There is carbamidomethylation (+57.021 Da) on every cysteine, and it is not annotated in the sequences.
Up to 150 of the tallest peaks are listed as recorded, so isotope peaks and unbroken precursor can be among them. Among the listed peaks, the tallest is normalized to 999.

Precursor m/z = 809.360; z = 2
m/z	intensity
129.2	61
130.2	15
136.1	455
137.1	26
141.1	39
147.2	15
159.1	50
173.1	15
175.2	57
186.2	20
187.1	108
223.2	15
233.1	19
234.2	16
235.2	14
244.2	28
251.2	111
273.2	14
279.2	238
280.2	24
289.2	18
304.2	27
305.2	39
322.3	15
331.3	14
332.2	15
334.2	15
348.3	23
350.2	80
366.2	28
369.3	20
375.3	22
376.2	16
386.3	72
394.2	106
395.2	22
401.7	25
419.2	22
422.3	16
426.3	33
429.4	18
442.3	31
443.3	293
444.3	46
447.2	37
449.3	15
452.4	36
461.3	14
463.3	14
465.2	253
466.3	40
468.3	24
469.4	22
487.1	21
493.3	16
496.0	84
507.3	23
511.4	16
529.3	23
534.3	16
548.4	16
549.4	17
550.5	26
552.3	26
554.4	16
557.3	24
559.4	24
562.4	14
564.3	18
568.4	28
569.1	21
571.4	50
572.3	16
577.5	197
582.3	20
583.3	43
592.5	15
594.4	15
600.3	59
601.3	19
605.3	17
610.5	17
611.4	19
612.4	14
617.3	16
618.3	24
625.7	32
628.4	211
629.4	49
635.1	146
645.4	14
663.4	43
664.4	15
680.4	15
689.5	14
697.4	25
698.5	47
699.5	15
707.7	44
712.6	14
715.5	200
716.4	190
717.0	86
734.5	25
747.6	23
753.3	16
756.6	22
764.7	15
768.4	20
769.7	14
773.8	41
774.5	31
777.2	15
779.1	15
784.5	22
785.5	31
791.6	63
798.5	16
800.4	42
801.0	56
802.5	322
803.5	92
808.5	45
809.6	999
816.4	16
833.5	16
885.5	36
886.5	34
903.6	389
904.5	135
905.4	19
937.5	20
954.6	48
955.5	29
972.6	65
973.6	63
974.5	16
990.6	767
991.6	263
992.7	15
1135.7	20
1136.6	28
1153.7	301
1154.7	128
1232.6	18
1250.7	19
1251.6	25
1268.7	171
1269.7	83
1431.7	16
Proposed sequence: ADYDYSTSSGKGPNR
Est. probability: 99%
PTMs: none
Calculated mass: 1616.7067 Da
Explained intensity: 57%
Backbone bonds with an ion: 12 of 14
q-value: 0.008
Neutral mass: 1616.705 Da
Assigned peaks: y10 at 990.6, Y immonium at 136.1, y9 at 903.6, y8 at 802.5, y11 at 1153.7, y4 at 443.3, y10 isotope at 991.6, b4 at 465.2, y6 or b5 at 628.4, y7 at 715.5, y11^2 at 577.5, y12 at 1268.7, y12^2 at 635.1, y9 isotope at 904.5, y11 isotope at 1154.7, b2 at 187.1, y8 isotope at 803.5, y10^2 at 496.0, y12 isotope at 1269.7, b3 at 350.2, y3 at 386.3, y10-18 at 972.6, a5 at 600.3, y1 at 175.2, y5 at 571.4, a2 at 159.1, y4 isotope at 444.3, b4 isotope at 466.3, b4-18 at 447.2, y4-17 at 426.3, y8-17 at 785.5, y11-17 at 1136.6, y12-17 at 1251.6, y8-18 at 784.5, y3-17 at 369.3, y11-18 at 1135.7, y6-17 at 611.4, y12-18 at 1250.7, b12 at 1232.6, y2 at 289.2, b7-18 at 798.5, y13 at 1431.7, b7 at 816.4, y5-17 at 554.4, y5 isotope at 572.3, a3 at 322.3, b3-18 at 332.2

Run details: Sample source (organism): Exaiptasia diaphana. Experimental condition: material: host tissue fraction (symbionts removed). Digestion enzyme: trypsin. The mass spectrometer used was Orbitrap Fusion Lumos, with HCD as the fragmentation method. Fragment m/z values are accurate only to about 0.5.